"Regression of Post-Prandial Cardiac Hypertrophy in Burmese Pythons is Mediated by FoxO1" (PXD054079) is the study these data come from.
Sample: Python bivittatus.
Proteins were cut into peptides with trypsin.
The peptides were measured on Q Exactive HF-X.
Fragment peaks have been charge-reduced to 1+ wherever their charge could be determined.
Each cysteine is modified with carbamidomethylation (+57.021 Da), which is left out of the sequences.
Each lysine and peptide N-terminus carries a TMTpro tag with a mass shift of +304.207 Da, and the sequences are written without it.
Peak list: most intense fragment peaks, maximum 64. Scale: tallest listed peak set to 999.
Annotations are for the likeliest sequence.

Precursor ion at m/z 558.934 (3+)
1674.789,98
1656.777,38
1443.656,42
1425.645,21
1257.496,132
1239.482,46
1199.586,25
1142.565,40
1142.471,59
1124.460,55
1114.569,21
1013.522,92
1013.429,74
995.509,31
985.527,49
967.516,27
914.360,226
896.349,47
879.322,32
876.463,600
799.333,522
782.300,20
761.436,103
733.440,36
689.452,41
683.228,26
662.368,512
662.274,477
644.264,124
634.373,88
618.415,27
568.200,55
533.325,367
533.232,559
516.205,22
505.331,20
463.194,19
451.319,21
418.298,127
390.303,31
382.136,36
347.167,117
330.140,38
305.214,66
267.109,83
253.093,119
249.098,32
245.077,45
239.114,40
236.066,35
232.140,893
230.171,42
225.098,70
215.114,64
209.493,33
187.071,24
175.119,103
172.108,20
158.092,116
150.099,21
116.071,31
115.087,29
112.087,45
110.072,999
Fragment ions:
- 175.119: y1 +R
- 232.140: y2 +G
- 347.167: y3 +D
- 533.232: y5 +GE
- 662.274: y6 +E
- 799.333: y7 +H
- 914.360: y8 +D
- 1013.429: y9 +V
- 1142.471: y10 +E
- 1257.496: y11 +D
- 418.298: b1 +L
- 533.325: b2 +D
- 662.368: b3 +E
- 761.436: b4 +V
- 876.463: b5 +D
- 1013.522: b6 +H
- 1142.565: b7 +E
- 1199.586: b8 +G
- 1443.656: b10 +ED
- 158.092: y1-NH3
- 215.114: y2-NH3
- 330.140: y3-NH3
- 516.205: y5-NH3
- 644.264: y6-H2O
- 782.300: y7-NH3
- 896.349: y8-H2O
- 1124.460: y10-H2O
- 1239.482: y11-H2O
- 995.509: b6-H2O
- 1425.645: b10-H2O
- 390.303: a1
- 505.331: a2
- 634.373: a3
- 733.440: a4
- 985.527: a6
- 1114.569: a7
- 1674.789: precursor
- 187.071: internal-EG
- 225.098: internal-DH-CO
- 239.114: internal-HE-CO
- 245.077: internal-DE
- 249.098: internal-HE-H2O
- 253.093: internal-DH
- 267.109: internal-HE
- 382.136: internal-DHE
- 110.072: H immonium
- 112.087: R-NH3 immonium
- 305.214: intact tag
Peptide matches:
#1 LDEVDHEGEDGR | 99%
Modifications: only the fixed ones; Theoretical neutral mass: 1673.7817 Da; Explained intensity: 94%; Bonds covered: 11 of 11; Taxon: Python bivittatus; Neutral mass: 1673.780 Da; Residues the ladder does not order: none